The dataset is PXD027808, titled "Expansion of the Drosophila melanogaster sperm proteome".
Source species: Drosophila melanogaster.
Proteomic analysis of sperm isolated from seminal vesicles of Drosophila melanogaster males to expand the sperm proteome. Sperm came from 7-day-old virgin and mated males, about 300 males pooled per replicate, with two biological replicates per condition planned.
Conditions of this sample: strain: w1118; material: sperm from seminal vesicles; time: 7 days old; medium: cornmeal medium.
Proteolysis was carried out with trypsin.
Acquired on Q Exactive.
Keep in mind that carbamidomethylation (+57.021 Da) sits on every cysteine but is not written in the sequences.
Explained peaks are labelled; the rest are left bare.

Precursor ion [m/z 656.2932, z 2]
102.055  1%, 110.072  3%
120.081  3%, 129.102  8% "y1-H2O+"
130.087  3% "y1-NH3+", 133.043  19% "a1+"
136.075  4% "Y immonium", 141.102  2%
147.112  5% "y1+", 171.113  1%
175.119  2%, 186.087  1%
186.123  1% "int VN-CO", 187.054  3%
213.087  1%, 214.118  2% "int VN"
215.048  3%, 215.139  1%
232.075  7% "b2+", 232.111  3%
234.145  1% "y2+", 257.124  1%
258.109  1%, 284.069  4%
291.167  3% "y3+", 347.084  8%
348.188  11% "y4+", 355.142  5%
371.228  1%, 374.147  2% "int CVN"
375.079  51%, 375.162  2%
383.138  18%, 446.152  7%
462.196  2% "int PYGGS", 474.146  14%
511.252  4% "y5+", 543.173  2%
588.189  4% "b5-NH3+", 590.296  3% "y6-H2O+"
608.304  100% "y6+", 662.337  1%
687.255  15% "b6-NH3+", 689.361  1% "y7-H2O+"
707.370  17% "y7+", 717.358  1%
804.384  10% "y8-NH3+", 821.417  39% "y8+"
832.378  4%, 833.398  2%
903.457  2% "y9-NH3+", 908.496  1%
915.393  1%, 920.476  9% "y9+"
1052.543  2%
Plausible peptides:
* CACVNVPYGGSK (very high)
Mods: only the fixed ones
Share of listed intensity explained: 64%
From protein: Glutamate dehydrogenase (bb8, Q9VCN3)
Order not fixed by the main ion series: C1-A2